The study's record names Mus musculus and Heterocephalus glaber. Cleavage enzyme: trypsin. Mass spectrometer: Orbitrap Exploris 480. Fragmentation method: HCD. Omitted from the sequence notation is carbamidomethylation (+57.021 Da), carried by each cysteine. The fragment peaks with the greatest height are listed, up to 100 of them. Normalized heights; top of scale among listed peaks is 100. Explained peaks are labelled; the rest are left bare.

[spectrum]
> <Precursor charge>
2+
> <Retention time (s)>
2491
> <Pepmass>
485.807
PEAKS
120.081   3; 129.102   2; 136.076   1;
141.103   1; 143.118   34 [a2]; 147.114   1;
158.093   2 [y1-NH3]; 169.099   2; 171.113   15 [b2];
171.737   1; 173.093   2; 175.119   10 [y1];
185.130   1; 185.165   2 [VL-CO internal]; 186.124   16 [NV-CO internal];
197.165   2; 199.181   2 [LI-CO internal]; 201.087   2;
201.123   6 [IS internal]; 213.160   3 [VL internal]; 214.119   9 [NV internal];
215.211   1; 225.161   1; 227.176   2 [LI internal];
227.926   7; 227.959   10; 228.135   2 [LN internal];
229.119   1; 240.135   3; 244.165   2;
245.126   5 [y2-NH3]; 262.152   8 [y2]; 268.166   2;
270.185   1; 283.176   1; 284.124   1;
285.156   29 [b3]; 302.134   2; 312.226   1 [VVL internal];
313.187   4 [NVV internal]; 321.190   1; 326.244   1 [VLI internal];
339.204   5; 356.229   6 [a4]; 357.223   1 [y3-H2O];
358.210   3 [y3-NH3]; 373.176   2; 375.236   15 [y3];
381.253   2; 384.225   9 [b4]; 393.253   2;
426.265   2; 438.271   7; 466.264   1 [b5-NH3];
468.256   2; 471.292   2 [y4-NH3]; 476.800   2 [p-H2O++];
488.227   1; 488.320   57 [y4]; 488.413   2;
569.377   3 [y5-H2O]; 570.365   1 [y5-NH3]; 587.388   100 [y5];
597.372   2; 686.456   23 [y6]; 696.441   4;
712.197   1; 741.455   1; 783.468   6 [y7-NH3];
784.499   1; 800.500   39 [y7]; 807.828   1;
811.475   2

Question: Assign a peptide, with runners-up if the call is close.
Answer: GLNVVLISR, probability 99%

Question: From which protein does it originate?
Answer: 17-beta-hydroxysteroid dehydrogenase type 3 (Hsd17b3, P70385, Mus musculus), residues 68 to 76; number of other genes with the same peptide: 1.